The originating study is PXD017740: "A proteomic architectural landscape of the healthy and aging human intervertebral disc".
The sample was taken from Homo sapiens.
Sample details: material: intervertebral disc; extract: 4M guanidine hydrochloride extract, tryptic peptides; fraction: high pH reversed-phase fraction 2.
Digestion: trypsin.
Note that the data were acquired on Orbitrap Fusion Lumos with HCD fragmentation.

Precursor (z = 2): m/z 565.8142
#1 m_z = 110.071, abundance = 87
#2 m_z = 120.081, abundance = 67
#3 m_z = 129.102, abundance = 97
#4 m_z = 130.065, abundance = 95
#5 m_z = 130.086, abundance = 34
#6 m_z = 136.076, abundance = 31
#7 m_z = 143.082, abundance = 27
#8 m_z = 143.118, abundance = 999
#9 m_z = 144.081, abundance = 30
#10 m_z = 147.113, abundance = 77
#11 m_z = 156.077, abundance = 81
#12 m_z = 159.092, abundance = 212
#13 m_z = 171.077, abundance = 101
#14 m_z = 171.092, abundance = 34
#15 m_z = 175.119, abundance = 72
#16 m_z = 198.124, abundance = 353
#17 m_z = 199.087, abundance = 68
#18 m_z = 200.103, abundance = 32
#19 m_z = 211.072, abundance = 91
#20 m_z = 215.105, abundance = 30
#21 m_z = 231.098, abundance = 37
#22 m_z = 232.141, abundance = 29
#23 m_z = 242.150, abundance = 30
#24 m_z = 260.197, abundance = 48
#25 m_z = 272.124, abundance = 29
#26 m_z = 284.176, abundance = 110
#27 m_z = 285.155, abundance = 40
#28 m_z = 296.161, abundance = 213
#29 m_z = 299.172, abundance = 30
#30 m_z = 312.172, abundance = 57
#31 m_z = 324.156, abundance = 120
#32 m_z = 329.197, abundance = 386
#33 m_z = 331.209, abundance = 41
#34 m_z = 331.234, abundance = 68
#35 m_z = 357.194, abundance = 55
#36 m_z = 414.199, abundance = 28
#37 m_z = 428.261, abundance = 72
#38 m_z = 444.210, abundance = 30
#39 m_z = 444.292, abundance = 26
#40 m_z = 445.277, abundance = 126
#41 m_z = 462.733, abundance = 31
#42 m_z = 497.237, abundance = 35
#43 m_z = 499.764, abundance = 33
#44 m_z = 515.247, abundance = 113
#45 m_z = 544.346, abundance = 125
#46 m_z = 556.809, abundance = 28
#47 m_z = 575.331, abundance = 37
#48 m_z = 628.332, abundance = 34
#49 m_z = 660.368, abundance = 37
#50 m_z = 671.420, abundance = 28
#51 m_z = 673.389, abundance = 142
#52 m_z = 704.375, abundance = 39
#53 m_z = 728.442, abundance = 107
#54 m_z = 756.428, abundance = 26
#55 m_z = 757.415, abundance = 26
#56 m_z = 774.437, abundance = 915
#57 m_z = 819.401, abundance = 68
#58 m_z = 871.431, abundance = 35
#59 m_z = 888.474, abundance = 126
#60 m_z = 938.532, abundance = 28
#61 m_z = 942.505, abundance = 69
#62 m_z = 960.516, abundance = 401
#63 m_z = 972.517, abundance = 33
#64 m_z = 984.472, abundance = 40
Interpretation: (+57.02)-LWTEVNALK, moderate
Measured neutral mass: 1129.614 Da
Peak labels: {"129.102": "y1-H2O", "130.086": "y1-NH3", "143.118": "a1", "147.113": "y1", "159.092": "immonium W", "231.098": "internal TE", "260.197": "y2", "285.155": "internal VNA", "299.172": "internal NAL", "329.197": "a2", "331.234": "y3", "357.194": "b2", "414.199": "internal EVNA", "444.210": "internal TEVN", "445.277": "y4", "544.346": "y5", "556.809": "precursor-H2O++", "673.389": "y6", "756.428": "y7-H2O", "757.415": "y7-NH3", "774.437": "y7", "871.431": "b7", "942.505": "y8-H2O", "960.516": "y8"}